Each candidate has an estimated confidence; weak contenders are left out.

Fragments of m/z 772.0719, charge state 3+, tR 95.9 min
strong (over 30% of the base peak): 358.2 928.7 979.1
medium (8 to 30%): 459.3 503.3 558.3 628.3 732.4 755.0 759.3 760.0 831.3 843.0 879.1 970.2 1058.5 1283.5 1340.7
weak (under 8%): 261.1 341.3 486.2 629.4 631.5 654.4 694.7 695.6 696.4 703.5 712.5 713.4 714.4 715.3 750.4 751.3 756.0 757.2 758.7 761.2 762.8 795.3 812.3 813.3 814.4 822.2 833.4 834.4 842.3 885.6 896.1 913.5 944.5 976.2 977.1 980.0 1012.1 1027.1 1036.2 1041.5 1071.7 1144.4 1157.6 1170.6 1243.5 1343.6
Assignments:
358.2	y(3) +NPK
459.3	y(4) +T
558.3	y(5) +V
1071.7	y(10)
1170.6	y(11) +V
1283.5	y(12) +I
1041.5	y(20)++
1144.4	b(11)
1243.5	b(12) +V
879.1	b(17)++
928.7	b(18)++ +V
979.1	b(19)++ +T
654.4	y(6)-NH3
970.2	b(19)-H2O++
Possible identities: {"MTGEIGTNVQIVGDDLLVTNPK": "90%"}
Mods: none; Elemental formula: C99H168N26O35S; Theoretical neutral mass: 2313.1886 Da; Precursor mass error: +2.3 ppm; Backbone bonds with an ion: 7 of 21; Protein: phosphopyruvate hydratase (KIW84_031434, A0A9D4XT24); Position in protein: 314-335; Protein's organism: Pisum sativum; Neutral mass: 2313.194 Da; Order not fixed by the main ion series: M1-T2, G3-Q10, G13-L17, N20-K22

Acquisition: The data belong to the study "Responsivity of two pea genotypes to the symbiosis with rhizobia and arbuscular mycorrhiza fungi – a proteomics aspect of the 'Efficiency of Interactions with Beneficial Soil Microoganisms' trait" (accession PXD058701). Species sampled: Lathyrus oleraceus. The sample: strain: k-3358 (low responsive); material: root; treatment: non-inoculated control; time: 4 weeks growth; medium: non-sterile soil. Digested with trypsin. Spectra were recorded on LTQ Orbitrap using CID fragmentation. Fragment m/z values are accurate only to about 0.5.